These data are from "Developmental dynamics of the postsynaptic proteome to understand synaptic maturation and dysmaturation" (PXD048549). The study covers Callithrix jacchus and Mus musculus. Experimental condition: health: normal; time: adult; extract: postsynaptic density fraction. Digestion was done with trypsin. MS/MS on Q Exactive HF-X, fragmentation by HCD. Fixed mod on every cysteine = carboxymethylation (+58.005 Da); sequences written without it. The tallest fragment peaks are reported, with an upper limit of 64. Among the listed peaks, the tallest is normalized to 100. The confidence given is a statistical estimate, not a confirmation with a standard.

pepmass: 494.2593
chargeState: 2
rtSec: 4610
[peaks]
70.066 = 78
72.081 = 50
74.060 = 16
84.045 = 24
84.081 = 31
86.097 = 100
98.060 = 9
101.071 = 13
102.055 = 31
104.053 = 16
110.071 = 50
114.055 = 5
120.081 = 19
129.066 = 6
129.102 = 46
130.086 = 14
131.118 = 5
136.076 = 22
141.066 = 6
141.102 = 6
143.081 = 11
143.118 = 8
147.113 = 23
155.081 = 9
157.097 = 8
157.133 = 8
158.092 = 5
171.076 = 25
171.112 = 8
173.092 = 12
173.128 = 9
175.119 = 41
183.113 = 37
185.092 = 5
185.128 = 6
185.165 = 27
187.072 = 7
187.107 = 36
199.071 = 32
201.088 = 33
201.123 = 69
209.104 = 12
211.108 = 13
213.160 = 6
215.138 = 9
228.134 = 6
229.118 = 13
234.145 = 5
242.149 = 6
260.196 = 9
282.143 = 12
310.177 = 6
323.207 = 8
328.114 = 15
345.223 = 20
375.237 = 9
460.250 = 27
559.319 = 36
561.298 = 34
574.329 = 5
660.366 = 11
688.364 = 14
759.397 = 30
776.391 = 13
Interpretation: EVAEVDAVR 99%
Calculated mass: 986.5033 Da; Share of listed intensity explained: 30%; Bond coverage: 6 of 8; From protein: Plectin (PLEC, A0A5F4WBT7); Location: 3014-3022; Organism: Callithrix jacchus; Residues the ladder does not order: E1-V2, A7-V8
Fragment matches:
a2	201.123
imm. V	72.081
y1	175.119
y5	559.319
a1	102.055
y7	759.397
y4	460.250
imm. E-H2O	84.045
y3	345.223
y6	688.364
b2-H2O	211.108
b2	229.118
b3-H2O	282.143
y1-NH3	158.092